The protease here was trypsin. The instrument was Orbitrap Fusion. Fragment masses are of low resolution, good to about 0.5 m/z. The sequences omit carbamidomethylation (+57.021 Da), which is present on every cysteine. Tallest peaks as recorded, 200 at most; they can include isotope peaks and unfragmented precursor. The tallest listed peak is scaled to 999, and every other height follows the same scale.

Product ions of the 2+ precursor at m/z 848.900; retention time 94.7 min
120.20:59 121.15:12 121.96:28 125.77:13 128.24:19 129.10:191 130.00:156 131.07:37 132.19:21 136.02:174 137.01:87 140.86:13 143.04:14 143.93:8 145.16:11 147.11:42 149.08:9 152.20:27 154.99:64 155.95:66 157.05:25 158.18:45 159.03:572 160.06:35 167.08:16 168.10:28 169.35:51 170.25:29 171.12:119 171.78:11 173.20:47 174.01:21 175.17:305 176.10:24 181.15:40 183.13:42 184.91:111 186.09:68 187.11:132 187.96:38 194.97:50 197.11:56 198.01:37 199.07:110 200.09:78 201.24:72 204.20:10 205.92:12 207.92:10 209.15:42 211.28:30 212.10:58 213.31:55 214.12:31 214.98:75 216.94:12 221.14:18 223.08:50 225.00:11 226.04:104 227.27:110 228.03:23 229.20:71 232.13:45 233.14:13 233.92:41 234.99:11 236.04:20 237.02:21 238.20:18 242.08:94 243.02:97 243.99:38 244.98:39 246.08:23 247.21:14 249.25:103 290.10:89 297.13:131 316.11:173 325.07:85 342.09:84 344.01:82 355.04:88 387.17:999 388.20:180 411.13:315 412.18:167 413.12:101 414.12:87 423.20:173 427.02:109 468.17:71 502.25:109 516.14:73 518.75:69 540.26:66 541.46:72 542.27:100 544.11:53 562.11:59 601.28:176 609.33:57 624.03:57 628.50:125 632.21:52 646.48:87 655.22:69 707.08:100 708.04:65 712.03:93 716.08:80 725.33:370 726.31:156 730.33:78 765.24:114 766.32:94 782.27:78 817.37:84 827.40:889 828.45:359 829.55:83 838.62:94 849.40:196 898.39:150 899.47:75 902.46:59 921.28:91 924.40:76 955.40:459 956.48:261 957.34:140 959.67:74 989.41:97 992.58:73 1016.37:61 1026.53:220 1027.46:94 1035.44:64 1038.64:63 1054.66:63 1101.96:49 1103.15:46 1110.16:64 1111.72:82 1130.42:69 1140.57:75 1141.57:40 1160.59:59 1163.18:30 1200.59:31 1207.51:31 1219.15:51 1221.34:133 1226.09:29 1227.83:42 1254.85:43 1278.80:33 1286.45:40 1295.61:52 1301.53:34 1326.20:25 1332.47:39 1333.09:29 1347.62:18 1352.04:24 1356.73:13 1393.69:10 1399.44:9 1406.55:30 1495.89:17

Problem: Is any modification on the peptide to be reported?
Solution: Nope.

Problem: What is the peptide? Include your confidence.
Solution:
* QLWENAGAPEVDPDR (confidence 99%)

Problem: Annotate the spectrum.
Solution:
* 175.17 = y1
* 290.10 = y2
* 387.17 = y3
* 502.25 = y4
* 601.28 = y5
* 730.33 = y6
* 827.40 = y7
* 898.39 = y8
* 955.40 = y9
* 1026.53 = y10
* 1140.57 = y11
* 242.08 = b2
* 411.13 = b3-NH3
* 540.26 = b4-NH3
* 725.33 = b6-NH3
* 782.27 = b7-NH3
* 159.03 = imm W
* 388.20 = y3 isotope
* 726.31 = b6-NH3 isotope
* 828.45 = y7 isotope
* 899.47 = y8 isotope
* 956.48 = y9 isotope
* 1027.46 = y10 isotope
* 1141.57 = y11 isotope

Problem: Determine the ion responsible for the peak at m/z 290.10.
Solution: At m/z 290.10: y2, corresponding to the last 2 residues (DR), charge 1+.

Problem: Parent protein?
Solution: 3-oxoacyl-(Acyl-carrier-protein) synthase 1 KasA (kasA, I7FPP0), residues 93 to 107.